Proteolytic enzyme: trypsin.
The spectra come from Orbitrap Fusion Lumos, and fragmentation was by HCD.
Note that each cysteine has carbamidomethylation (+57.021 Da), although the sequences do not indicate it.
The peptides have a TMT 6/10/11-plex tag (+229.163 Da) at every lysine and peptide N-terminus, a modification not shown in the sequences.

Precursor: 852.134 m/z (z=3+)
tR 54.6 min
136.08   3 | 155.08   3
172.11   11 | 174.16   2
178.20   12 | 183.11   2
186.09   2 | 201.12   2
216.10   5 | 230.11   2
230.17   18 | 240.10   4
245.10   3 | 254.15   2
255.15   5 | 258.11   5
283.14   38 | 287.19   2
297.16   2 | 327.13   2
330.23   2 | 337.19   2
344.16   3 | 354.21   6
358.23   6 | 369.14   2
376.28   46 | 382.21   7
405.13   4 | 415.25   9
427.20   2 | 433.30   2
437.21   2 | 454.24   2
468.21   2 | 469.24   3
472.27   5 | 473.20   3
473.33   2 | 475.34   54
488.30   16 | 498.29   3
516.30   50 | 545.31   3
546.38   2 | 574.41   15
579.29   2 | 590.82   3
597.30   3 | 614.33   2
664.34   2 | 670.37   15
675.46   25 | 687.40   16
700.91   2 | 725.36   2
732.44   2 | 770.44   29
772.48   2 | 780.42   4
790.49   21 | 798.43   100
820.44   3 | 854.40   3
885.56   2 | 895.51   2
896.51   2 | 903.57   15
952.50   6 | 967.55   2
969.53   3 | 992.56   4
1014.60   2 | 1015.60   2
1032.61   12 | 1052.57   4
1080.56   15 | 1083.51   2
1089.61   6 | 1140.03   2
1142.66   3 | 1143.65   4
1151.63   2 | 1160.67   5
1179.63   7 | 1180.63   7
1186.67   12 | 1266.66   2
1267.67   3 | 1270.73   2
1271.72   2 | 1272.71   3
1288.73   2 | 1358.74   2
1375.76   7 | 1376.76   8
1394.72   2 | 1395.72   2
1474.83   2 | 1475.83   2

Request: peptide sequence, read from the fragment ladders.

The precursor m/z of 852.134 at charge 3+ translates to a neutral mass of 2553.380 Da.

y series read C-terminus first; origin at water plus a proton (19.018):
y1 376.28: +357.26 = K(+229.16)
y2 475.34: +99.06 = V
y3 574.41: +99.07 = V
y4 675.46: +101.05 = T
y5 790.49: +115.03 = D
y6 903.57: +113.08 = L/I
y7 1032.61: +129.04 = E
y8 1160.67: +128.06 = Q
y9 1288.73: +128.06 = Q
y10 1375.76: +87.03 = S
y11 1474.83: +99.07 = V
Remaining mass between the last y ion and MH+: 1079.56 = a stretch that the mass alone does not identify

b ladder as read from the N-terminus, with a proton (1.007) as the base:
b1 287.19: +286.18 = G with the terminal +229.16
b2 358.23: +71.04 = A
b3 415.25: +57.02 = G
b4 516.30: +101.05 = T
b6 670.37: +154.07 = a gap (could be G + P, in either order)
b7 798.43: +128.06 = Q
b9 952.50: +154.07 = a gap (could be G + P, in either order)
b10 1080.56: +128.06 = Q
b11 1179.63: +99.07 = V
b12 1266.66: +87.03 = S
b13 1394.72: +128.06 = Q

From these steps alone: GAGT<gap 154.07>Q<gap 154.07>QVSQQELDTVVK. L is written for L/I.

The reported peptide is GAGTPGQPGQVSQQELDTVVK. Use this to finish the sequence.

154.07 Da is PG, whose residues add up to 154.074.
154.07 Da is PG, whose residues add up to 154.074.
Calculated mass 2553.380 Da; observed 2553.380 Da.

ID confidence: 99%
Labelled peaks:
798.43	b7
475.34	y2
516.30	b4
376.28	y1
283.14	int. PGQ
770.44	a7
675.46	y4
790.49	y5
230.17	tag ion
488.30	a4
1080.56	b10
574.41	y3
670.37	b6
903.57	y6
1032.61	y7
415.25	b3
1376.76	y10 isotope
382.21	int. PGQV
1180.63	b11 isotope
1375.76	y10
1179.63	b11
358.23	b2
952.50	b9
1160.67	y8
258.11	int. QE
216.10	int. SQ
780.42	b7-H2O
1143.65	y8-NH3
240.10	int. QE-H2O
1052.57	a10
498.29	b4-H2O
155.08	int. PG
1267.67	b12 isotope
473.20	int. SQQE
1142.66	y8-H2O
469.24	int. PGQVS
597.30	int. PGQVSQ
344.16	int. SQQ
1288.73	y9
1266.66	b12
186.09	int. GQ
1015.60	y7-H2O isotope
1014.60	y7-H2O
1395.72	b13 isotope
330.23	a2
183.11	int. TV-H2O
1475.83	y11 isotope
287.19	b1
885.56	y6-H2O
1358.74	y10-NH3
772.48	y5-H2O
1151.63	a11
1271.72	y9-H2O isotope
1474.83	y11
1394.72	b13
1270.73	y9-H2O
437.21	int. PGQPG
230.11	int. AGT
201.12	int. TV